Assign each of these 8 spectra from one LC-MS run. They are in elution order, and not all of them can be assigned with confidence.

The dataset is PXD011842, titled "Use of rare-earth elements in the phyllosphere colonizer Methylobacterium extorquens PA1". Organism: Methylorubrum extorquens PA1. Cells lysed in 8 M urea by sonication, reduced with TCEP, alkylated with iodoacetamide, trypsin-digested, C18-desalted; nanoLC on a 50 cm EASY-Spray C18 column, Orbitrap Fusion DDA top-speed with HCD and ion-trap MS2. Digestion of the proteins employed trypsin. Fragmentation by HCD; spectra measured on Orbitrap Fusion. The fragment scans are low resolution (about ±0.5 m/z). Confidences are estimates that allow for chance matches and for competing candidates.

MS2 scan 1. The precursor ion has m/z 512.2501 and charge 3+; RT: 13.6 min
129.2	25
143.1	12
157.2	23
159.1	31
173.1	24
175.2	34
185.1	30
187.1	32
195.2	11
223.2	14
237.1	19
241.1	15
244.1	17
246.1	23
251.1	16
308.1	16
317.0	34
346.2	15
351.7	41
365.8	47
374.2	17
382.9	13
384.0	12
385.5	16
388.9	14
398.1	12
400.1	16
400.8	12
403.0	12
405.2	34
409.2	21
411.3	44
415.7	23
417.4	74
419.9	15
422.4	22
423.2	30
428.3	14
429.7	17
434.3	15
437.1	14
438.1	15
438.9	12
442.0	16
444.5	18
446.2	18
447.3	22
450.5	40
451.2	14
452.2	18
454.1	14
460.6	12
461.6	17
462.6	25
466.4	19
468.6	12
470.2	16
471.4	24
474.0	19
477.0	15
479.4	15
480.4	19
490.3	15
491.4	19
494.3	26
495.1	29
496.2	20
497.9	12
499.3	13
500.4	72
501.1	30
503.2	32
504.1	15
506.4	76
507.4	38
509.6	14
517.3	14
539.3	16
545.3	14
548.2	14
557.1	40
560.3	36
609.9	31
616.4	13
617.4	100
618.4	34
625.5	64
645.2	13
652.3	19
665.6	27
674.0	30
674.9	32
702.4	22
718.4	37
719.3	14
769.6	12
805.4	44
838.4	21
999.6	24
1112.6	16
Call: N(+0.98)AVHIGHSTGGGEAAR [0.95]
Mods: deamidation on N1
Precursor mass error: +0.0 ppm
Explained intensity: 44%
Annotated peaks: 175.2 (y1), 246.1 (y2), 446.2 (y4), 503.2 (y5), 560.3 (y6), 617.4 (y7), 718.4 (y8), 805.4 (y9), 999.6 (y11), 500.4 (y11^2+), 1112.6 (y12), 557.1 (y12^2+), 625.5 (y13^2+), 417.4 (y13^3+), 674.9 (y14^2+), 450.5 (y14^3+), 187.1 (b2), 423.2 (b4), 365.8 (b7^2+), 409.2 (b8^2+), 545.3 (b12^2+), 609.9 (b13^2+), 157.2 (y1-18), 428.3 (y4-18), 159.1 (a2), 506.4 (precursor-18^3+), 504.1 (y5 isotope), 618.4 (y7 isotope), 719.3 (y8 isotope)

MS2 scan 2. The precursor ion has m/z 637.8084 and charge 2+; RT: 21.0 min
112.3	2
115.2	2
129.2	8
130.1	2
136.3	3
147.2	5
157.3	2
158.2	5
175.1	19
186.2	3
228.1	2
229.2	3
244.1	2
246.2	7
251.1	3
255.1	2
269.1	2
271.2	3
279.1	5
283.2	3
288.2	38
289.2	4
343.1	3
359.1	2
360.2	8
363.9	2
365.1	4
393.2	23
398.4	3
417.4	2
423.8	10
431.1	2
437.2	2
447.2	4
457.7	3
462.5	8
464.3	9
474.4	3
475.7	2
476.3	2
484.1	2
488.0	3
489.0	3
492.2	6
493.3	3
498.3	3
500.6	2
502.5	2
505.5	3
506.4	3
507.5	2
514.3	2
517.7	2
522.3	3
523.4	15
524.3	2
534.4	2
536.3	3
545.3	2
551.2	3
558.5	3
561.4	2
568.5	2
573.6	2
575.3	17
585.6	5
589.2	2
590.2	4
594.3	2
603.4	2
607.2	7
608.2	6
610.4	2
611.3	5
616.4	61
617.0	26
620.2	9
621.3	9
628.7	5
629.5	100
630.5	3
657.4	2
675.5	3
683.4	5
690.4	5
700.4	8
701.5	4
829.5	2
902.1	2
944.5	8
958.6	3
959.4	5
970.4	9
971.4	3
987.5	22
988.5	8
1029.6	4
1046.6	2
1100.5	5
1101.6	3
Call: (+43.01)-NAAERDGTEIR [0.75]
Annotated peaks: 175.1 (y1), 288.2 (y2), 575.3 (y5), 690.4 (y6), 423.8 (y7^2+), 1046.6 (y9), 229.2 (b2), 700.4 (b6), 987.5 (b9), 271.2 (y2-17), 283.2 (b3-17), 683.4 (b6-17), 970.4 (b9-17), 701.5 (b6 isotope), 971.4 (b9-17 isotope), 988.5 (b9 isotope)

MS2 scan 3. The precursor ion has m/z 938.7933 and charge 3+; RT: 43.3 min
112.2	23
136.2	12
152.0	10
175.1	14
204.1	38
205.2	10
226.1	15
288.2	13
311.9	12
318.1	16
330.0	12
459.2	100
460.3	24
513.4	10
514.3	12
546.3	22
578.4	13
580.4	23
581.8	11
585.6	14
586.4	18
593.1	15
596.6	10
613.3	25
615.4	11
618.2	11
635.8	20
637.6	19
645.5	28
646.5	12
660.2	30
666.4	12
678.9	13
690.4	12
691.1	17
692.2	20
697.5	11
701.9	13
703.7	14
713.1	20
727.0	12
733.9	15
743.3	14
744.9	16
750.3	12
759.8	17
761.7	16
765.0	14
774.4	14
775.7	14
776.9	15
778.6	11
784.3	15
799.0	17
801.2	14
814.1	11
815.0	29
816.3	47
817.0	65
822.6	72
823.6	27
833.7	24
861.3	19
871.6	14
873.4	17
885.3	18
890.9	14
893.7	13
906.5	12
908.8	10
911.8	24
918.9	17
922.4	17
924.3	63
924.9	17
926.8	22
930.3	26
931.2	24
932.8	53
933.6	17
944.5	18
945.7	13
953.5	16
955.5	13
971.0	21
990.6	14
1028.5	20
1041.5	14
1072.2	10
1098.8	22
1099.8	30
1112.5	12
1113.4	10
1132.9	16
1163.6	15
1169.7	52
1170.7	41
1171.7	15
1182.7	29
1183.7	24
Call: MTDETTRPTTREPDHAIEPIFAER picked at isotope +1 [0.95]
Mods: none
Explained intensity: 17%
Annotated peaks: 175.1 (y1), 1182.7 (y10), 890.9 (y15^2+), 816.3 (b14^2+), 1041.5 (b18^2+), 459.2 (b4-18), 861.3 (y7 or y22^3+), 932.8 (precursor-18^3+), 460.3 (b4-18 isotope), 1183.7 (y10 isotope)

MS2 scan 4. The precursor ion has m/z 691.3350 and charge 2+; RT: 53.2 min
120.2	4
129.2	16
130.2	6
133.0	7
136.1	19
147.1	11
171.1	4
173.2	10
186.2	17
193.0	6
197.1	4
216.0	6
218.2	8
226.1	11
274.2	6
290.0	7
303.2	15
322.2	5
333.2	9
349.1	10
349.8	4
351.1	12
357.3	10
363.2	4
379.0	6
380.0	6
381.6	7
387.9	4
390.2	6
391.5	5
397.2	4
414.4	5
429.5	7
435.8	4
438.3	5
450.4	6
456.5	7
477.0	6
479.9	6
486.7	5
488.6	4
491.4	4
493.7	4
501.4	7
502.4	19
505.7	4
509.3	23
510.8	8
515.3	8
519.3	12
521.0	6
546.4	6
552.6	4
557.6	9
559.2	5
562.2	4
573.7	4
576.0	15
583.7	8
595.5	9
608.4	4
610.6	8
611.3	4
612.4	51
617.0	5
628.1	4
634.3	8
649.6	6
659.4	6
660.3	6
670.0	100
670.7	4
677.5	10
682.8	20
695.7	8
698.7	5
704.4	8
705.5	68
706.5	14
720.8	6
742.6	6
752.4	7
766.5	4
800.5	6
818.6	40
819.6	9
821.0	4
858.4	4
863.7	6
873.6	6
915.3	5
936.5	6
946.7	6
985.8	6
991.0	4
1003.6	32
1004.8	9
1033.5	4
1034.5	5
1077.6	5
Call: (+43.01)-DGYGKLPVC(+57.02)MAK [0.85]
Mods: carbamylation on the N-terminus and carbamidomethylation on C9
Precursor mass error: +1.8 ppm
Explained intensity: 39%
Source protein: Formate--tetrahydrofolate ligase (fhs, A9VZT0)
Annotated peaks: 147.1 (y1), 218.2 (y2), 349.1 (y3), 509.3 (y4), 608.4 (y5), 705.5 (y6), 818.6 (y7), 946.7 (y8), 1003.6 (y9), 502.4 (y9^2+), 612.4 (y11^2+), 677.5 (b6), 873.6 (b8), 1033.5 (b9), 129.2 (y1-18), 546.4 (b5-18), 659.4 (b6-18), 351.1 (a3), 136.1 (Imm-Y), 706.5 (y6 isotope), 819.6 (y7 isotope), 1004.8 (y9 isotope)

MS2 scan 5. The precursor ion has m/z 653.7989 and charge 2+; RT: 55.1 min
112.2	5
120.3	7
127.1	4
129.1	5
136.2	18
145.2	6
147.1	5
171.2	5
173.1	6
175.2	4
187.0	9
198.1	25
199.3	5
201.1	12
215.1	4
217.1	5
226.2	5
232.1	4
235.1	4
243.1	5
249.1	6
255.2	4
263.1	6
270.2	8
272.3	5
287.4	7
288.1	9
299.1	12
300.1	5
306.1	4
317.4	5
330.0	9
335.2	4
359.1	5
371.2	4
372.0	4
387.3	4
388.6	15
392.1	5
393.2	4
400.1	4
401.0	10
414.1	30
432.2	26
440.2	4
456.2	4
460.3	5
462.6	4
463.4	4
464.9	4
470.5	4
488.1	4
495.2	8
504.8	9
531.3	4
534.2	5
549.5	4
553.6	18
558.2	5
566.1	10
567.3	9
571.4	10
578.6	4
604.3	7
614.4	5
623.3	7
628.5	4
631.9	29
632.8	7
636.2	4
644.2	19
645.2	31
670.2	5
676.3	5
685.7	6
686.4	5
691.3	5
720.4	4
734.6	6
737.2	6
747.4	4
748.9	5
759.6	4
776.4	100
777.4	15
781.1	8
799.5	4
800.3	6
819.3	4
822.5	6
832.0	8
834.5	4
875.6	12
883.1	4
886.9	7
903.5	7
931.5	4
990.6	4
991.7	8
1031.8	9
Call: unidentified

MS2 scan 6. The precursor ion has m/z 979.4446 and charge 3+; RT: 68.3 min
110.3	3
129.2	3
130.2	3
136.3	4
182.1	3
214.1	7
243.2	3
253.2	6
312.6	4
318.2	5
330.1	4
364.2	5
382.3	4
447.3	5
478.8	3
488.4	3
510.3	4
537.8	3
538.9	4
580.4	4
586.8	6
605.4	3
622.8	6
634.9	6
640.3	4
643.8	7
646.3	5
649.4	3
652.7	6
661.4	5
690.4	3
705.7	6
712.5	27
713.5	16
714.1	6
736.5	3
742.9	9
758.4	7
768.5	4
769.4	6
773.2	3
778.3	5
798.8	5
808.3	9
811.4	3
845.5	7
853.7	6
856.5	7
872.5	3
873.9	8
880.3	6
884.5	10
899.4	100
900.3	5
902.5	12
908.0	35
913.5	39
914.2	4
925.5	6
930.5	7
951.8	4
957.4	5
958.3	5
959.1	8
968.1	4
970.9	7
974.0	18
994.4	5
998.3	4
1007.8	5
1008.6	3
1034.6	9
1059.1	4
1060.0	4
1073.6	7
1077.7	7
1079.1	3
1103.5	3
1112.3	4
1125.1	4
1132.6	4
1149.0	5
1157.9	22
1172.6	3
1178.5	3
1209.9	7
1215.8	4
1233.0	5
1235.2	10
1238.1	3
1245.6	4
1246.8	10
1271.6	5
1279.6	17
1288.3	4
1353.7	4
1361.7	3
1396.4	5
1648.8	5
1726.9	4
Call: no confident match

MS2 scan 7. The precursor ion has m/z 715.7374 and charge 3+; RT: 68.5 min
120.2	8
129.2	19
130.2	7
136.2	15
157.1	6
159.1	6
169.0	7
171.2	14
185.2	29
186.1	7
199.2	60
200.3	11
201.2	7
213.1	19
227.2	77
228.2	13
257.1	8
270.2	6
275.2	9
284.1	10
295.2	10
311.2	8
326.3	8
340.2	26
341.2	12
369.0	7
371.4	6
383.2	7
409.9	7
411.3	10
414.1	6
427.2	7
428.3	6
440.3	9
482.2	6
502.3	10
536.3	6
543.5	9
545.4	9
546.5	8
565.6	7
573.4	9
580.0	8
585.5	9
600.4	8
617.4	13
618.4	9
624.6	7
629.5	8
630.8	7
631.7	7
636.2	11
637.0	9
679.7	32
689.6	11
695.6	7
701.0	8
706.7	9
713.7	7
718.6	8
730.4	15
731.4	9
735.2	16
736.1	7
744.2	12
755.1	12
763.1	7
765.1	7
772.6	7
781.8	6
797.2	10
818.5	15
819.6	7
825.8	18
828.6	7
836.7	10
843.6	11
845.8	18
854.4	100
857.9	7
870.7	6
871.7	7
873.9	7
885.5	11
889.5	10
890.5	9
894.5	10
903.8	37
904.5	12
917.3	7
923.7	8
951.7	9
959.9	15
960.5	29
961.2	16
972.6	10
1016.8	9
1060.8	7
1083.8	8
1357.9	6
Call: LLLVGYESGNQQILN(+0.98)NIKK [0.85]; or LLLVGYESGNQQILNN(+0.98)IKK [0.15]
The peaks do not settle the modification site.
Mods: deamidation on N15
Precursor mass error: +2.9 ppm
Explained intensity: 41%
Source protein: Hopanoid biosynthesis associated radical SAM protein HpnJ (hpnJ, A0A1S1P5S0)
Annotated peaks, assuming the first: 275.2 (y2), 502.3 (y4), 617.4 (y5), 730.4 (y6), 843.6 (y7), 636.2 (y11^2+), 1357.9 (y12), 679.7 (y12^2+), 744.2 (y13^2+), 825.8 (y14^2+), 854.4 (y15^2+), 903.8 (y16^2+), 959.9 (y17^2+), 1016.8 (y18^2+), 227.2 (b2), 340.2 (b3), 765.1 (b14^2+), 257.1 (y2-18), 199.2 (a2), 411.3 (a4), 136.2 (Imm-Y), 731.4 (y6 isotope)

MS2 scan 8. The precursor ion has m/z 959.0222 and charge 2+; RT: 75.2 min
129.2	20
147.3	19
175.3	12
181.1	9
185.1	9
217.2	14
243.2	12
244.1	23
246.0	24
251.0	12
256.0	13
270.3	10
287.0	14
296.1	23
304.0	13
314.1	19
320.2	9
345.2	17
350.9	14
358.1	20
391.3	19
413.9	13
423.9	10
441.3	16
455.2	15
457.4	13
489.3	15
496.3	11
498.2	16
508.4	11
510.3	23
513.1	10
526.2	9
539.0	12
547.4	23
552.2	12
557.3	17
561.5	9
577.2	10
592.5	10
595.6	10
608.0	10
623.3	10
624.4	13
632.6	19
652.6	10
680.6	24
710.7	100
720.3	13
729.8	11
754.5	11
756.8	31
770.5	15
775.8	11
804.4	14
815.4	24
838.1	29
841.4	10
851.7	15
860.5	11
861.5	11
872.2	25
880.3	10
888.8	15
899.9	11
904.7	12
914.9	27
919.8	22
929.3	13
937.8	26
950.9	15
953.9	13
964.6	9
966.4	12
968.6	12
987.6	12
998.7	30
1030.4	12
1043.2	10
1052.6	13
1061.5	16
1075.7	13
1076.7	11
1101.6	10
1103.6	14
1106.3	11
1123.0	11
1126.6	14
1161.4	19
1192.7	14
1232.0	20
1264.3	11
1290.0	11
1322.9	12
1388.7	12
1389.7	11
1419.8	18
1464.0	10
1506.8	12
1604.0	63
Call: (+43.01)-AKAPSPPVQPIQIWDAR [0.70]; or AK(+43.01)APSPPVQPIQIWDAR [0.15]
The peaks do not settle the modification site.
Source protein: Collagen-like protein (TK0001_5335, A0A2N9AX65)
Annotated peaks, assuming the first: 175.3 (y1), 547.4 (y4), 998.7 (y8), 1126.6 (y9), 1322.9 (y11), 1419.8 (y12), 710.7 (y12^2+), 1506.8 (y13), 1604.0 (y14), 838.1 (y15^2+), 243.2 (b2), 314.1 (b3), 498.2 (b5), 595.6 (b6)